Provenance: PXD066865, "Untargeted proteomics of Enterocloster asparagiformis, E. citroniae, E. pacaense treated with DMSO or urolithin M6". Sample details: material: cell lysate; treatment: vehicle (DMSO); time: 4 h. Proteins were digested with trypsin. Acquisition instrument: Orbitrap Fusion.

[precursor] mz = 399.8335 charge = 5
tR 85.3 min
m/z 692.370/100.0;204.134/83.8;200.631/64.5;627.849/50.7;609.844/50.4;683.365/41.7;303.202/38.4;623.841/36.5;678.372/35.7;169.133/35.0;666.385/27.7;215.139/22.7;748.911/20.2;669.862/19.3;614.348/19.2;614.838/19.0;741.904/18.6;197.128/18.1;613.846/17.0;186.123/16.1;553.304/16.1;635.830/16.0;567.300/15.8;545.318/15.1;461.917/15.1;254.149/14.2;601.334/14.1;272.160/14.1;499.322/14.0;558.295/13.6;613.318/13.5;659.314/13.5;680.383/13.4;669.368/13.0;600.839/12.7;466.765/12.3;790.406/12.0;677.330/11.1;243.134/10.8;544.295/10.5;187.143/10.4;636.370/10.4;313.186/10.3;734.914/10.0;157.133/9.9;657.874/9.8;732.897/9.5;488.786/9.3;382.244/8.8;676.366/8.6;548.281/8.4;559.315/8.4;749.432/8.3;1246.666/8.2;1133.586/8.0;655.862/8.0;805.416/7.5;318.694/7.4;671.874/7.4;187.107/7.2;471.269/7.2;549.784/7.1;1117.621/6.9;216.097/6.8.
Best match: IEYRLDKTNIIHVPVGK
P(correct): 99%
Alternatives: n/a
Modifications: none | Theoretical neutral mass: 1994.1313 Da | Mass error: -0.1 ppm | Cleavages seen: 9 of 16 | Precursor neutral mass: 1994.131 Da | Residues whose order the peaks leave open: I1-E2, Y3-D6, K7-N9, G16-K17
Peak assignments: 186.123 is y2-H2O, 187.107 is y2-NH3, 200.631 is y4^2, 204.134 is y2, 215.139 is a2, 243.134 is b2, 254.149 is int(PVG), 303.202 is y3, 318.694 is y6^2, 382.244 is y4-H2O, 499.322 is y5, 548.281 is int(YRLD), 558.295 is b9-H2O^2, 567.300 is b9^2, 614.838 is b10-H2O^2, 623.841 is b10^2, 671.874 is b11-NH3^2, 680.383 is b11^2, 748.911 is b12^2, 790.406 is b6, 1133.586 is b9, 1246.666 is b10